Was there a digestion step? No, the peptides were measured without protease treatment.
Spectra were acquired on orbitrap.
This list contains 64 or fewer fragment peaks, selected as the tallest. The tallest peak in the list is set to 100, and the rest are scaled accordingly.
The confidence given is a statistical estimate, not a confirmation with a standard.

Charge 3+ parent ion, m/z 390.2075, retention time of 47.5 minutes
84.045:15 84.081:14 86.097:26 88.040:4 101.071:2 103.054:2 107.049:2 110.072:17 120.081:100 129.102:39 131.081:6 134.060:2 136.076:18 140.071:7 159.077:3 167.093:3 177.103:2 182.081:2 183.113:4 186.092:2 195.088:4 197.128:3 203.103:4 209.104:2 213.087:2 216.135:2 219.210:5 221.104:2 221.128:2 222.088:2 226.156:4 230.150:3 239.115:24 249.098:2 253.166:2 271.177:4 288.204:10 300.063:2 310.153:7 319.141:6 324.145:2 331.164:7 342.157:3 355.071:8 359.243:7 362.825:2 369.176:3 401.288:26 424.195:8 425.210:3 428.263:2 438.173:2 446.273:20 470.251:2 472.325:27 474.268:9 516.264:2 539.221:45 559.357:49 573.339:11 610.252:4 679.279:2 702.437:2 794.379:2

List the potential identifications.
1. THANDASALRI 0.99

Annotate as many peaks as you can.
288.204 y2 +RI; 401.288 y3 +L; 472.325 y4 +A; 559.357 y5 +S; 239.115 b2 +TH; 310.153 b3 +A; 424.195 b4 +N; 539.221 b5 +D; 271.177 y2-17; 221.104 b2-18; 679.279 b7-18; 131.081 internal AS-28; 159.077 internal AS; 209.104 internal HA; 428.263 internal SALR; 438.173 internal HAND; 86.097 imm. L/I; 88.040 imm. D; 110.072 imm. H

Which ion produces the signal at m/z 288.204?
m/z 288.204 is due to y2, that is, the last 2 residues (RI), charge 1+.

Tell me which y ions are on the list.
y2, y3, y4 and y5.